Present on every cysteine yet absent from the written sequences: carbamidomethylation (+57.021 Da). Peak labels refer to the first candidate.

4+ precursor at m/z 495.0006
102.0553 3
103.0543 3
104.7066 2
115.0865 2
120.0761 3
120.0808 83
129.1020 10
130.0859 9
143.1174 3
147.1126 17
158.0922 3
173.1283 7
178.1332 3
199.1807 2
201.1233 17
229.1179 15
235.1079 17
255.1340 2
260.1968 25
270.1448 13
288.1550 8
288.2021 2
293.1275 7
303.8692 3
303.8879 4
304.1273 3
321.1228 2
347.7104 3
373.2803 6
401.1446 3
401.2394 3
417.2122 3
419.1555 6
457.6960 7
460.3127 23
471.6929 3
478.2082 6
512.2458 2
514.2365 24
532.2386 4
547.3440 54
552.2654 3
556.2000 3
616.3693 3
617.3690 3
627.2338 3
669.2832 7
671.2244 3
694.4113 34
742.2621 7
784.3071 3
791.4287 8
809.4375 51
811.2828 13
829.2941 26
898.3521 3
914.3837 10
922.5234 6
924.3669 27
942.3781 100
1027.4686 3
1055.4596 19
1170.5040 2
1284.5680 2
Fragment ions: 147.1126 = y1, 260.1968 = y2, 373.2803 = y3, 460.3127 = y4, 547.3440 = y5, 694.4113 = y6, 347.7104 = y6^2, 809.4375 = y7, 922.5234 = y8, 201.1233 = b2, 669.2832 = b6, 784.3071 = b7, 942.3781 = b9, 471.6929 = b9^2, 1055.4596 = b10, 129.1020 = y1-18, 130.0859 = y1-17, 791.4287 = y7-18, 924.3669 = b9-18, 173.1283 = a2, 288.1550 = a3, 914.3837 = a9, 1027.4686 = a10, 229.1179 = int LD, 235.1079 = int FS, 401.2394 = int SSLL, 102.0553 = E immonium, 120.0808 = F immonium
Best candidate: ISDSHEDTGILDFSSLLK [0.99]
Modifications: none
Molecular formula: C86H137N21O32
Monoisotopic mass: 1975.9739 Da
Share of listed intensity explained: 76%
Taxon: Homo sapiens

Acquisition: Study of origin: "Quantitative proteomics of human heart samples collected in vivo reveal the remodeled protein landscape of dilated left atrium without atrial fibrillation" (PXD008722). The origin of the sample is Homo sapiens. Experimental condition: material: right atrium biopsy; clinical group: mitral valve regurgitation; fraction: 1. Enzyme used for proteolysis: trypsin. Measured on Q Exactive (HCD).